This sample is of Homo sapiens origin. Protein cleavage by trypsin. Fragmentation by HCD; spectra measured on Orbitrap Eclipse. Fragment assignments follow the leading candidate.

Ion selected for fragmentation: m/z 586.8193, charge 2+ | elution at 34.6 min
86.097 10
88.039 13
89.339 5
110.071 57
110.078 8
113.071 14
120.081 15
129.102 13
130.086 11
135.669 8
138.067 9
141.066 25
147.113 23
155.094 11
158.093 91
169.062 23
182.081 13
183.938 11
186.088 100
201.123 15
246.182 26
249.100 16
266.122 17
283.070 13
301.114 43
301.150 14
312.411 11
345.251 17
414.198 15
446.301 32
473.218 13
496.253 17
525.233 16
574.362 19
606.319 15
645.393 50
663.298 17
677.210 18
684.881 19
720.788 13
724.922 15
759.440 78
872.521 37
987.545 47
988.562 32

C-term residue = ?
K, lysine.

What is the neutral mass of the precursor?
By the relation M = (m/z − 1.00728) × 2, M is 1171.624 Da.

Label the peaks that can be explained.
147.113	y1 +K
246.182	y2 +V
345.251	y3 +V
446.301	y4 +T
574.362	y5 +Q
645.393	y6 +A
759.440	y7 +N
872.521	y8 +L
987.545	y9 +D
186.088	b2 +NA
301.114	b3 +D
414.198	b4 +L
129.102	y1-H2O
130.086	y1-NH3
169.062	b2-NH3
158.093	a2
201.123	internal TV
301.150	internal AQT
86.097	immonium L/I
88.039	immonium D

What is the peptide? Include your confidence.
NADLNAQTVVK
Confidence in the match: 0.99
Alternatives: none